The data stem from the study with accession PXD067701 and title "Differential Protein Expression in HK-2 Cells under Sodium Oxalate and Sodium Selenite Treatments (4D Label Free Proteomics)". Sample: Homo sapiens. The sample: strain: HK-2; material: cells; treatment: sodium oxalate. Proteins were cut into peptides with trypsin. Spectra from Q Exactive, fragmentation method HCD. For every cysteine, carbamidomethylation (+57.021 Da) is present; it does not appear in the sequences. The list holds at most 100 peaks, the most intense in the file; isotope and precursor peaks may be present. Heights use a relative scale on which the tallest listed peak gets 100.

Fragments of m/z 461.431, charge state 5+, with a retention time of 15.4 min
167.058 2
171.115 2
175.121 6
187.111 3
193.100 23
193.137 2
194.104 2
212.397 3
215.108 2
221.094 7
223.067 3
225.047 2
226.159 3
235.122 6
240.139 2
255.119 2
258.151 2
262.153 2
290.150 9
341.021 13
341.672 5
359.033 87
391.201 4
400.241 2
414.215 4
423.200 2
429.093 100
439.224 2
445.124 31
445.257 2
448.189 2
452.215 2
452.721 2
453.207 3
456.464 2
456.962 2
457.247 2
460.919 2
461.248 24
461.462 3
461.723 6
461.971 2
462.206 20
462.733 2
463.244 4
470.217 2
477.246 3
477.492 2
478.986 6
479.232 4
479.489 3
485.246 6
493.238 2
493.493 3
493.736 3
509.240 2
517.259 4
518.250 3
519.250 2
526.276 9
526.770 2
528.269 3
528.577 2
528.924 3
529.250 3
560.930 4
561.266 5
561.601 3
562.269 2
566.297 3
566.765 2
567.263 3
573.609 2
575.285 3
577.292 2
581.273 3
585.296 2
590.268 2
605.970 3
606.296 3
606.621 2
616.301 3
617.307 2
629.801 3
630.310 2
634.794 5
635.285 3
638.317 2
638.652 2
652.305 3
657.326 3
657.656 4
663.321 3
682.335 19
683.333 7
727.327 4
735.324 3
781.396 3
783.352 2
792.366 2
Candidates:
#1 GYLGPPHQGPPM(+15.99)HHVPGHESR, 98%
Chemical formula: C101H147N33O28S
Calculated monoisotopic mass: 2302.0814 Da
Intensity explained: 17%
Bond coverage: 12 of 20
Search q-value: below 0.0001
Observed mass: 2302.119 Da
Fragment assignments:
175.121: y(1)
262.153: y(2)
682.335: y(6)
341.672: y(6)++
781.396: y(7)
528.269: y(9)++
605.970: y(16)+++
657.326: y(18)+++
221.094: b(2)
391.201: b(4)
585.296: b(6)
573.609: b(16)+++
638.317: b(18)+++
567.263: y(5)-H2O
193.100: a(2)
194.104: a(2) M+1
638.652: b(18)+++ M+1
657.656: y(18)+++ M+1
683.333: y(6) M+1